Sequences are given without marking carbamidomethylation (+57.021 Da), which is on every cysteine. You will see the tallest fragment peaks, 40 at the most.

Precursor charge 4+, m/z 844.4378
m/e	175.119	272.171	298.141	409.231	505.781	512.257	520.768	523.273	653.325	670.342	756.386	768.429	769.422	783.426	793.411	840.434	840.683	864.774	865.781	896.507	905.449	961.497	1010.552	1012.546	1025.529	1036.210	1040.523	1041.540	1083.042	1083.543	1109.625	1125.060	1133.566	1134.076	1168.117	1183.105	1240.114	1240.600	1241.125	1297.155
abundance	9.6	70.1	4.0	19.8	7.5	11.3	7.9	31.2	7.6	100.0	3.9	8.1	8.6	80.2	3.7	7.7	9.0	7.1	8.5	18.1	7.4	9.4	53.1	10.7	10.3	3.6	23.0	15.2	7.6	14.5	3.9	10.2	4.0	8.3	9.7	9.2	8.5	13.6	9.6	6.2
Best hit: TLRNQGNQGAPAESREVLQDTVNLLFNHPR
Match confidence: probable
Molecular formula: C143H232N48O47
Monoisotopic mass: 3373.7239 Da
Bond coverage: 13 of 29
Order taken from the database: T1-A10, P11-L18
Identified fragments:
175.119: y1
272.171: y2
298.141: int PAE
409.231: y3
505.781: y8++
512.257: b10-NH3++
520.768: b10++
523.273: y4
670.342: y5
783.426: y6
864.774: b24+++
896.507: y7
961.497: b18++
1010.552: y8
1025.529: b19++
1040.523: b10
1083.042: b20++
1083.543: b20++ isotope
1109.625: y9
1125.060: b21-NH3++
1133.566: b21++
1134.076: b21++ isotope
1168.117: y20++
1183.105: b22++
1240.114: b23++

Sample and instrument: Species sampled: Homo sapiens. Enzyme used for proteolysis: trypsin. The experiment used HCD for fragmentation.